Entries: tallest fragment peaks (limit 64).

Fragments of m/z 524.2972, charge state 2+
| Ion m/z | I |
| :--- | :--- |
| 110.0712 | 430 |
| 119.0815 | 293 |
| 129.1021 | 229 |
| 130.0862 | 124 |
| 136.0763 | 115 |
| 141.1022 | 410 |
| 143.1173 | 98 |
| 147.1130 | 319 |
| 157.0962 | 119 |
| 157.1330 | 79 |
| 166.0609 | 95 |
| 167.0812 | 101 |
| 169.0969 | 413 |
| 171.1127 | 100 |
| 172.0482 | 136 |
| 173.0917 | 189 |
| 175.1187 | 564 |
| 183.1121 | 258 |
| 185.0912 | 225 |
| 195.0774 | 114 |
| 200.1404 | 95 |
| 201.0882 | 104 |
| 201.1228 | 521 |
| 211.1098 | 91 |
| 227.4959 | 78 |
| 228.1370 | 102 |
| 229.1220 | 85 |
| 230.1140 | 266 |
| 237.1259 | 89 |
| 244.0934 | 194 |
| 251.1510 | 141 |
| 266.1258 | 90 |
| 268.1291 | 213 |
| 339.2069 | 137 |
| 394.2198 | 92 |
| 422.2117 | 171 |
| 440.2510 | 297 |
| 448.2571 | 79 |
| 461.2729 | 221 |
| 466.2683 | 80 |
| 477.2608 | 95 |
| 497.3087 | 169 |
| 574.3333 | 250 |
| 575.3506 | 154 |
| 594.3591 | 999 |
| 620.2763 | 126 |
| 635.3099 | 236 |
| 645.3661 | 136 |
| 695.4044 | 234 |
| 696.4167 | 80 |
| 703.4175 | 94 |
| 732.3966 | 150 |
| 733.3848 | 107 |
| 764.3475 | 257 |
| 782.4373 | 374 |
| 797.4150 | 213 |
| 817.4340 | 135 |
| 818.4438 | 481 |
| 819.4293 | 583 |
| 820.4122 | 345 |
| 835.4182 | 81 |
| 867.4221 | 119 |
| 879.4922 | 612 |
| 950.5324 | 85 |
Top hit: PAPSTPPGPVK (99%)
PTMs: none
Monoisotopic mass: 1046.5760 Da
Precursor error: +3.6 ppm
Explained intensity: 33%
Cleavages seen: 7 of 10
Source protein: Microtubule associated protein 7 (MAP7, A0AAF6DLK6)
Residues: 377-387
Species: Bos taurus
Observed mass: 1046.580 Da
Annotation: y6 (594.3591); y9 (879.4922); b2 (169.0969); a2 (141.1022); y8 (782.4373); y1 (147.1130); y9++ (440.2510); y7 (695.4044); y1-H2O (129.1021); y5 (497.3087); y7-H2O++ (339.2069); y1-NH3 (130.0862); y10 (950.5324); int. PPGPV (448.2571)

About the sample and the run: organism=Bos taurus. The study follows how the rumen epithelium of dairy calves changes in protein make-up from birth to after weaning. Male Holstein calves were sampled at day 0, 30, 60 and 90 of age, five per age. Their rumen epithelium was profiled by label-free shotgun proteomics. Sample conditions: strain: Holstein; material: rumen epithelium. Cleaved with trypsin. Fragmentation: HCD; instrument: Q Exactive HF.